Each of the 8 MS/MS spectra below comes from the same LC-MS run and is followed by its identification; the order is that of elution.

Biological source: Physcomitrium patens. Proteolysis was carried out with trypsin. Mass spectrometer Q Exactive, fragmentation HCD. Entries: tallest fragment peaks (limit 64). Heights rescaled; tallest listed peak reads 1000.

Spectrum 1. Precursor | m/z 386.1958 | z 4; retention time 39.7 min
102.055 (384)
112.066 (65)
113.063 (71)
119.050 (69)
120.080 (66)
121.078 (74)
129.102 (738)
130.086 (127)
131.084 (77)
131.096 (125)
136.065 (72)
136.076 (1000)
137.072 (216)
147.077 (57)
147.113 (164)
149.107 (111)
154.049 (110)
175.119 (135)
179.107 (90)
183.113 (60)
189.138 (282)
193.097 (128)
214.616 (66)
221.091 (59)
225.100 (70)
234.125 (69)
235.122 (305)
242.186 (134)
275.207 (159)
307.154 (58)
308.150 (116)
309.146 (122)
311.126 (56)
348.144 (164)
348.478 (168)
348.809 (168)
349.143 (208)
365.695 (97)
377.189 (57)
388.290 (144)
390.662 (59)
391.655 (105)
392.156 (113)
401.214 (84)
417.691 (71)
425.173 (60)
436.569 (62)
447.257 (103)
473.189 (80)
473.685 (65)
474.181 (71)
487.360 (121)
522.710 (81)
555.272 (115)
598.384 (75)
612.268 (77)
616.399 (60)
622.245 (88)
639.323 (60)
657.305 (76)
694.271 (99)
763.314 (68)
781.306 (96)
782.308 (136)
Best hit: SM(+15.99)REEGGYEVIKK
Est. probability: 99%
Molecular formula: C65H108N18O23S; Monoisotopic mass: 1540.7555 Da; Precursor error: -0.9 ppm; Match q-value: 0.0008
Labelled peaks: 147.113: y1 | 275.207: y2 | 388.290: y3 | 487.360: y4 | 616.399: y5 | 447.257: y8(2+) | 436.569: y11(3+) | 129.102: y1-H2O | 130.086: y1-NH3 | 598.384: y5-H2O | 102.055: imm(E) | 136.076: imm(Y)

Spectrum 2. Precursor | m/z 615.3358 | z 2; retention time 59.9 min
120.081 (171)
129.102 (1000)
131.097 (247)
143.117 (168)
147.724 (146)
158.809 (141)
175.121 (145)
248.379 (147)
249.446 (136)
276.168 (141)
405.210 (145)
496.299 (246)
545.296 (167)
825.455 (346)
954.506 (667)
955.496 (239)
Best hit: FKESELIHAR
Est. probability: 90%
Molecular formula: C55H88N16O16; Monoisotopic mass: 1228.6564 Da; Precursor error: +0.5 ppm; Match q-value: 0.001
Labelled peaks: 175.121: y1 | 496.299: y4 | 825.455: y7 | 954.506: y8 | 276.168: b2 | 405.210: b3 | 120.081: imm(F)

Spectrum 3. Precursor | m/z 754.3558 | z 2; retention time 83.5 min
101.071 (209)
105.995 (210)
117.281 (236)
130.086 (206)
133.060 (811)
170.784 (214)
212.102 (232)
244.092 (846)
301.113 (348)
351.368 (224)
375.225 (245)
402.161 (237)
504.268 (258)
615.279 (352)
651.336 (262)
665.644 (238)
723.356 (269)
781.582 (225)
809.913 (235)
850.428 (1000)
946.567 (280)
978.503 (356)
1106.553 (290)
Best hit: DQGTQQGAAFEVEK
Est. probability: 99%
Molecular formula: C63H98N18O25; Monoisotopic mass: 1506.6951 Da; Precursor error: +1.3 ppm; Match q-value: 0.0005; Protein: Uncharacterized protein (PHYPA_011735, A0A2K1K7T6); Location: 14-27
Labelled peaks: 375.225: y3 | 504.268: y4 | 651.336: y5 | 850.428: y8 | 978.503: y9 | 1106.553: y10 | 244.092: b2 | 301.113: b3 | 402.161: b4 | 130.086: y1-NH3 | 101.071: imm(Q)

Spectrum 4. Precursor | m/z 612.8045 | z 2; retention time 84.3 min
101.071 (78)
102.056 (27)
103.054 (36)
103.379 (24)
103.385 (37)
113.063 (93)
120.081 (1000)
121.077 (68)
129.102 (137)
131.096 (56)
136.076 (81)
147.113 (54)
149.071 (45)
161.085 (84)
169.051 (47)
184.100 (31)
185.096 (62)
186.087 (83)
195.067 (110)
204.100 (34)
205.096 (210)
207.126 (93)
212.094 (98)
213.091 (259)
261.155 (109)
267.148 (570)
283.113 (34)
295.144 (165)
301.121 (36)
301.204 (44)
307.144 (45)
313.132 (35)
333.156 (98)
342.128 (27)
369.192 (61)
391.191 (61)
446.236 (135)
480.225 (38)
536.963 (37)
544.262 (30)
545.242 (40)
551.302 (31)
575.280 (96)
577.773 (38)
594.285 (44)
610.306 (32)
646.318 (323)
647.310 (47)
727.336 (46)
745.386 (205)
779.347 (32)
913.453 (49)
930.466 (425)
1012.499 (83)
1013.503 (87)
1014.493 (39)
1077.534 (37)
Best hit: FFGQVAEGQGGK
Est. probability: 99%
Molecular formula: C55H81N15O17; Monoisotopic mass: 1223.5935 Da; Precursor error: +0.8 ppm; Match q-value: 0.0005; Protein: Alpha-1,4 glucan phosphorylase (LOC112283391, A9TAP8); Location: 281-292
Labelled peaks: 147.113: y1 | 261.155: y3 | 446.236: y5 | 575.280: y6 | 646.318: y7 | 745.386: y8 | 930.466: y10 | 1077.534: y11 | 295.144: b2 | 480.225: b4 | 129.102: y1-H2O | 267.148: a2 | 186.087: int. GQ | 205.096: int. FG | 333.156: int. FGQ | 101.071: imm(Q) | 102.056: imm(E) | 120.081: imm(F)

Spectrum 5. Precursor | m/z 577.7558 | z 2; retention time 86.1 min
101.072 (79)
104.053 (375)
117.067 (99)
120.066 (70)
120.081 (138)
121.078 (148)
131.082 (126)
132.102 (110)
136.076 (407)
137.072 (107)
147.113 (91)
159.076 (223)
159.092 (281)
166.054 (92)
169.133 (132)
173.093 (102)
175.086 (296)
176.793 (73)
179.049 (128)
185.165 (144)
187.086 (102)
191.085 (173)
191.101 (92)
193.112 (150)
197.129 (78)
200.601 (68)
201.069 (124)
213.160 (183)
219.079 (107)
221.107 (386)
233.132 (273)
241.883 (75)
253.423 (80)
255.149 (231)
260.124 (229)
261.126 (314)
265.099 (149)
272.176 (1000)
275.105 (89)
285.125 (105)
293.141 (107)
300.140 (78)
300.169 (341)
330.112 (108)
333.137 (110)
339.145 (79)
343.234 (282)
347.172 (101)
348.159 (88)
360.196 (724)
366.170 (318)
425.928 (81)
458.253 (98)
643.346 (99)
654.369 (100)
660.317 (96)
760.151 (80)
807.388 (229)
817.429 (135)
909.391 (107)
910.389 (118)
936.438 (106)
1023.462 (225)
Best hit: MSEFSDDPVK
Est. probability: 99%
Molecular formula: C49H75N11O19S; Monoisotopic mass: 1153.4961 Da; Precursor error: +0.8 ppm; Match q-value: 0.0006; Protein: UTP--glucose-1-phosphate uridylyltransferase (LOC112290168, A0A2K1L6A2); Location: 72-81
Labelled peaks: 147.113: y1 | 343.234: y3 | 660.317: y6 | 807.388: y7 | 936.438: y8 | 1023.462: y9 | 219.079: b2 | 201.069: b2-H2O | 330.112: b3-H2O | 191.085: a2 | 104.053: imm(M) | 120.081: imm(F)

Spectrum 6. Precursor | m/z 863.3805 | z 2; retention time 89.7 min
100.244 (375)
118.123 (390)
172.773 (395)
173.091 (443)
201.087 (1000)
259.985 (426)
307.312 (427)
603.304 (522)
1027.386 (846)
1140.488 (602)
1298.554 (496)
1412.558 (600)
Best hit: EALNSAIDEEM(+15.99)SADSK
Est. probability: 90%
Molecular formula: C68H112N18O32S; Monoisotopic mass: 1724.7411 Da; Precursor error: +3.1 ppm; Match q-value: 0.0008; Protein: Pyruvate dehydrogenase E1 component subunit beta (LOC112273681, A9TY50); Location: 49-64
Labelled peaks: 1027.386: y9 | 1140.488: y10 | 1298.554: y12 | 1412.558: y13 | 201.087: b2 | 173.091: a2

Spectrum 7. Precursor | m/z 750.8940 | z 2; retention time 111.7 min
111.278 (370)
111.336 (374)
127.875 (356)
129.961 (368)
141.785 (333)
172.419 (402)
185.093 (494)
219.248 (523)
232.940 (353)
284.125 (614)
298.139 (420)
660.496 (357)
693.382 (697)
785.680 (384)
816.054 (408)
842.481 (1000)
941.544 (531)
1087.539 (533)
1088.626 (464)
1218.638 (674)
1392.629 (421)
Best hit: DPAEFVNSIQKPR
Est. probability: 90%
Molecular formula: C66H105N19O21; Monoisotopic mass: 1499.7732 Da; Precursor error: +0.1 ppm; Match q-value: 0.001; Protein: 6-phosphogluconate dehydrogenase, decarboxylating (LOC112289741, A9U2X9); Location: 62-74
Labelled peaks: 842.481: y7 | 941.544: y8 | 1088.626: y9 | 693.382: y12(2+) | 284.125: b3 | 185.093: a2 | 298.139: int. PAE

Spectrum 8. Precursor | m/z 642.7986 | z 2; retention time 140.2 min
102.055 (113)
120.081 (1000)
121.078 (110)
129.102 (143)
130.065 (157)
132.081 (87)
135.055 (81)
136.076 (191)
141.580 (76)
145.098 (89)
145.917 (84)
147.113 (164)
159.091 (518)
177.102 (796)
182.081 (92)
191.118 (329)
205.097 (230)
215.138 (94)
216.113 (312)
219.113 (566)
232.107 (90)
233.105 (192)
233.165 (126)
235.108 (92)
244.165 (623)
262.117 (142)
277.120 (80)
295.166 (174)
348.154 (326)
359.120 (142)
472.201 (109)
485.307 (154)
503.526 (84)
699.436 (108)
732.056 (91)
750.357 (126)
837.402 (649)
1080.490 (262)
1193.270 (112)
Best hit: GFGWSFETEPK
Est. probability: 99%
Molecular formula: C61H81N13O18; Monoisotopic mass: 1283.5823 Da; Precursor error: +0.3 ppm; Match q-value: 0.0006; Protein: Glutathione reductase (LOC112281223, A0A7I4DIJ4); Location: 162-172
Labelled peaks: 147.113: y1 | 244.165: y2 | 750.357: y6 | 837.402: y7 | 1080.490: y9 | 205.097: b2 | 262.117: b3 | 129.102: y1-H2O | 177.102: a2 | 235.108: int. SF | 277.120: int. FE | 102.055: imm(E) | 120.081: imm(F) | 159.091: imm(W)